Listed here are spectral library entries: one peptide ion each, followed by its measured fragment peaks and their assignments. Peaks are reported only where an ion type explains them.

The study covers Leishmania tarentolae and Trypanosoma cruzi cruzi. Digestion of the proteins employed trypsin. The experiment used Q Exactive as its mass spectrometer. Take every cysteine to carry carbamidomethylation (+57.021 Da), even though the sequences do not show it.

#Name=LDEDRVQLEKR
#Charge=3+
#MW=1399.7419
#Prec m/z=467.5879
      m/z    I(rel)       ion
=============================
  112.087      0.14 imm. R-NH3
  175.119      1.00        y1
  201.124      0.55        a2
  229.118      0.44        b2
  303.214      0.96        y2
  432.260      0.11        y3
  545.343      0.17        y4
  586.824      0.38      y9^2
  644.338      0.95     y10^2
Conf.: near certain